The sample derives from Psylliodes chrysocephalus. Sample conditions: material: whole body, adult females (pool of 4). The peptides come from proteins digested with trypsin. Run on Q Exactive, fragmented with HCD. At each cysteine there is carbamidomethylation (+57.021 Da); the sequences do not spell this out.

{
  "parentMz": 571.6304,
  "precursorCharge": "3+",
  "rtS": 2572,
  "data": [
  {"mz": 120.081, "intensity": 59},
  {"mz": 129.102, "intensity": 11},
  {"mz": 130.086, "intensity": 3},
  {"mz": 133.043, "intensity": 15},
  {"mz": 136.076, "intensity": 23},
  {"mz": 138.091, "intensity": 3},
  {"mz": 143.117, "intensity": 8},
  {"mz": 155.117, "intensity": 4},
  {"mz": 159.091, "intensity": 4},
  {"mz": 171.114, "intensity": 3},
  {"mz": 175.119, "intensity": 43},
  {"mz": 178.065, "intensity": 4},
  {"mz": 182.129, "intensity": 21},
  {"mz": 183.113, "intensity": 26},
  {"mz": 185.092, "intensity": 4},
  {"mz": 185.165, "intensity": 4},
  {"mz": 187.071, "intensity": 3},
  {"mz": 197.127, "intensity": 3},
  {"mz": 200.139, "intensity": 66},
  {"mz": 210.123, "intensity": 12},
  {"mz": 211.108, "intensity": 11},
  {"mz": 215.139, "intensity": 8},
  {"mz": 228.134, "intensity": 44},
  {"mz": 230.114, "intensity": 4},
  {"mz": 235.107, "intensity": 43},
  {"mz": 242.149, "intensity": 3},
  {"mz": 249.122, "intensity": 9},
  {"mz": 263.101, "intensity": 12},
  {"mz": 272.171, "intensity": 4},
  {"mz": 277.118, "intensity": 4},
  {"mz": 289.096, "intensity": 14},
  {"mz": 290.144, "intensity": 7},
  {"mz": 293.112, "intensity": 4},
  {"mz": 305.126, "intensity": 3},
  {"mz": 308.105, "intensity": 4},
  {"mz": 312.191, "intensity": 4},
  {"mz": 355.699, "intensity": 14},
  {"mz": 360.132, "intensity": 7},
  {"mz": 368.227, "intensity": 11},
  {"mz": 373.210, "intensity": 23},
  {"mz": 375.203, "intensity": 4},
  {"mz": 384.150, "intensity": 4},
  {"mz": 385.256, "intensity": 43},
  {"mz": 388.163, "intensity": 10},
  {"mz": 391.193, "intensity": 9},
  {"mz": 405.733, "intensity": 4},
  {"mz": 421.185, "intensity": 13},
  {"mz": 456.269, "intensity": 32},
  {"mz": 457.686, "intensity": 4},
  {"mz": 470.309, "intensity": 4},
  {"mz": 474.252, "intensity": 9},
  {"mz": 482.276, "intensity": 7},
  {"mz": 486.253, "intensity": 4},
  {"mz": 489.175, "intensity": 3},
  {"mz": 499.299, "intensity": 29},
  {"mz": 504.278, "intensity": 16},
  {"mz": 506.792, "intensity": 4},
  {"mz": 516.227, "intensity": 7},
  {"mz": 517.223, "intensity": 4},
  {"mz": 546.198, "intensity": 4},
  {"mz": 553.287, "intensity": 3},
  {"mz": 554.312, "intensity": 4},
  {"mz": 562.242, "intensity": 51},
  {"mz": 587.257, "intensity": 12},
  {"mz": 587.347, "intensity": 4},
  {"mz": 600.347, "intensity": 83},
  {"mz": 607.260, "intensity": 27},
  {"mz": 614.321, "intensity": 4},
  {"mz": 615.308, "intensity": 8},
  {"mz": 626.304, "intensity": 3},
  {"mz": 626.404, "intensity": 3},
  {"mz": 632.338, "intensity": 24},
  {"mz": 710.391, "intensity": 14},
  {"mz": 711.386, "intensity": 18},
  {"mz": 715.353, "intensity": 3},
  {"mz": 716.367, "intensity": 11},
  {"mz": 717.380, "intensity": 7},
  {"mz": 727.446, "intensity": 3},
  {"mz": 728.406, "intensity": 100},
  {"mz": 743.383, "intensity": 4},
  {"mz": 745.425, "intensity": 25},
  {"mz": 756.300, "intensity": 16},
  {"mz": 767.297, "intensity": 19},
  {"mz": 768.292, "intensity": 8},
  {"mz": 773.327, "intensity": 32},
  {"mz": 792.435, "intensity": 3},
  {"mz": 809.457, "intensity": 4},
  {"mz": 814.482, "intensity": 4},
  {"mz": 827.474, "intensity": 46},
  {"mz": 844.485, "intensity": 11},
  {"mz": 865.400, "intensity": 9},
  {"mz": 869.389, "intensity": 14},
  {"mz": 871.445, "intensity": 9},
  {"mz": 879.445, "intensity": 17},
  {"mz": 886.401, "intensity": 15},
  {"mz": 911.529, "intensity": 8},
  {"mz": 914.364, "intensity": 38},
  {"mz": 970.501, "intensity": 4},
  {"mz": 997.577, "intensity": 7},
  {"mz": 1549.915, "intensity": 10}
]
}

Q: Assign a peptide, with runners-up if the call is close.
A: NLCQAEGIVQTNPLR (prob. 99%)

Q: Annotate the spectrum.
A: 133.04 -> imm C(cam), 143.12 -> int(GI-CO), 171.11 -> int(GI), 175.12 -> y1+, 187.07 -> int(EG), 200.14 -> a2+, 210.12 -> b2-H2O+, 211.11 -> b2-NH3+, 228.13 -> b2+, 230.11 -> int(QT), 289.10 -> int(CQ), 355.70 -> y6-H2O++, 360.13 -> int(CQA), 368.23 -> y3-NH3+, 385.26 -> y3+, 388.16 -> b3+, 482.28 -> y4-NH3+, 489.18 -> int(CQAE), 499.30 -> y4+, 516.23 -> b4+, 587.26 -> b5+, 600.35 -> y5+, 710.39 -> y6-H2O+, 711.39 -> y6-NH3+, 728.41 -> y6+, 743.38 -> y13++, 756.30 -> b7-NH3+, 773.33 -> b7+, 809.46 -> y7-H2O+, 827.47 -> y7+, 869.39 -> b8-NH3+, 886.40 -> b8+, 997.58 -> y9+
Likely also present: EKADLSVQVIQLSER [z=3] - 391.19 -> y3+, 504.28 -> y4+, 632.34 -> y5+, 745.43 -> y6+, 844.49 -> y7+